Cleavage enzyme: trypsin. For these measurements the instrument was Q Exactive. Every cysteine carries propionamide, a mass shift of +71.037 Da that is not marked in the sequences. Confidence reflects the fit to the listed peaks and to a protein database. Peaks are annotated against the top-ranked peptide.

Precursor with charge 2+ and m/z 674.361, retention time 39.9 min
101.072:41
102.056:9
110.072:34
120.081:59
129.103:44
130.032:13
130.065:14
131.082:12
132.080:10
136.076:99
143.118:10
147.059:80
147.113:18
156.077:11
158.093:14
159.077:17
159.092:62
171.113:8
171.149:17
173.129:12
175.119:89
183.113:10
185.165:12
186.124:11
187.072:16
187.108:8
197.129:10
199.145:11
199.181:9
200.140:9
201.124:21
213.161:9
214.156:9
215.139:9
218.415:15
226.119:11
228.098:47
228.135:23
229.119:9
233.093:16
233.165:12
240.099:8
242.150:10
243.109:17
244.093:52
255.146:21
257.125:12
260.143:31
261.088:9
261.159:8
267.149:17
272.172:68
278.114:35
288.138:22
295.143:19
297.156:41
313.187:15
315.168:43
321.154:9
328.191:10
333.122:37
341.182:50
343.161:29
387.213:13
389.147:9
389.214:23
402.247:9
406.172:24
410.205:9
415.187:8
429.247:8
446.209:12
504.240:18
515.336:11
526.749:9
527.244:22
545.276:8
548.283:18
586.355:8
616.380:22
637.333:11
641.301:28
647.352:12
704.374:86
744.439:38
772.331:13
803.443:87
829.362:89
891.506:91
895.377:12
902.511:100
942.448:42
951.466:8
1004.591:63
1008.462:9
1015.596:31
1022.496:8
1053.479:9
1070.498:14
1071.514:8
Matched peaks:
* 102.06 = immonium E
* 120.08 = immonium F
* 131.08 = a2
* 158.09 = y1-NH3
* 159.08 = b2
* 175.12 = y1
* 255.15 = y2-NH3
* 272.17 = y2
* 333.12 = b3
* 446.21 = b4
* 545.28 = b5
* 548.28 = y4
* 647.35 = y5
* 704.37 = y6
* 803.44 = y7
* 902.51 = y8
* 1015.60 = y9
First choice: SACIVVGVFEPR (confidence 99%)
Chemical formula: C60H98N16O17S; Matched intensity: 27%; Bond coverage: 9 of 11; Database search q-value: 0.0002; Order not shown by the fragments: S1-A2, F9-E10